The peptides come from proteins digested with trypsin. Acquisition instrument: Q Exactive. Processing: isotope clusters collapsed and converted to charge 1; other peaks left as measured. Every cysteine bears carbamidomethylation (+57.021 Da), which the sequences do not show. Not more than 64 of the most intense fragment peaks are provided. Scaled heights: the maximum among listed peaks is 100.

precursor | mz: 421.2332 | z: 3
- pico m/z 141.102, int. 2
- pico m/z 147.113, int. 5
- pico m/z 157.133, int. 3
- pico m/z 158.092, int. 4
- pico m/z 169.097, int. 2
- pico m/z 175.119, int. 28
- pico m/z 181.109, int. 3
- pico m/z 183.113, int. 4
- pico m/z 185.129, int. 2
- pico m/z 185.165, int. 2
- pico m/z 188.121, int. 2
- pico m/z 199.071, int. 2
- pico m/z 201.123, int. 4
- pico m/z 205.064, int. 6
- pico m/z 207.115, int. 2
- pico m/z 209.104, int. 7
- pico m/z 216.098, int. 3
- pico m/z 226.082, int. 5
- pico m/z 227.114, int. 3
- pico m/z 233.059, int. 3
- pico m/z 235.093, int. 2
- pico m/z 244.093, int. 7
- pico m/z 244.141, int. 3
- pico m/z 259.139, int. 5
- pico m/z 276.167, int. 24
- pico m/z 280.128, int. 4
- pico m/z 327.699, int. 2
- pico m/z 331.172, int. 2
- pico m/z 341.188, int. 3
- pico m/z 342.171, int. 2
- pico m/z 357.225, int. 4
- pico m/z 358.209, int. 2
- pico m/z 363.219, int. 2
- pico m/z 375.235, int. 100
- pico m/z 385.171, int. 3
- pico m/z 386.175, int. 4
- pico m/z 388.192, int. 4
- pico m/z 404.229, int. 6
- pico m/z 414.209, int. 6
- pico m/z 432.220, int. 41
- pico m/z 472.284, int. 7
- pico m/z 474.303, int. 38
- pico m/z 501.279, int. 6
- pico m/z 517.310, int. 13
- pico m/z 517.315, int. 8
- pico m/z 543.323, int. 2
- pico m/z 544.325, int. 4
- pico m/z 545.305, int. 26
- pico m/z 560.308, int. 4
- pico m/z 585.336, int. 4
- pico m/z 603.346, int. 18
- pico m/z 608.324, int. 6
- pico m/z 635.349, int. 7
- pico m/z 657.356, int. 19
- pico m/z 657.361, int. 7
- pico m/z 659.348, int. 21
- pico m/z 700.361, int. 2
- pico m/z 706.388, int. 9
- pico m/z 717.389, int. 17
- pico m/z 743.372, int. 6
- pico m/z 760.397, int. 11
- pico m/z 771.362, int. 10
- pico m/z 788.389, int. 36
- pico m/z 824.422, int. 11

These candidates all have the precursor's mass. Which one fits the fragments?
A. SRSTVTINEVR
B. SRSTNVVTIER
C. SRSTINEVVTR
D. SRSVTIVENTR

Answer: C

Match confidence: 0.99
Assigned peaks: 175.119 = y1 +R, 276.167 = y2 +T, 375.235 = y3 +V, 188.121 = y3^2, 474.303 = y4 +V, 603.346 = y5 +E, 717.389 = y6 +N, 244.141 = b2 +SR, 331.172 = b3 +S, 432.220 = b4 +T, 545.305 = b5 +I, 659.348 = b6 +N, 788.389 = b7 +E, 158.092 = y1-NH3, 259.139 = y2-NH3, 357.225 = y3-H2O, 358.209 = y3-NH3, 585.336 = y5-H2O, 700.361 = y6-NH3, 227.114 = b2-NH3, 414.209 = b4-H2O, 771.362 = b7-NH3, 517.310 = a5, 760.397 = a7, 183.113 = int. VT-H2O, 201.123 = int. VT, 216.098 = int. NE-CO, 226.082 = int. NE-H2O, 244.093 = int. NE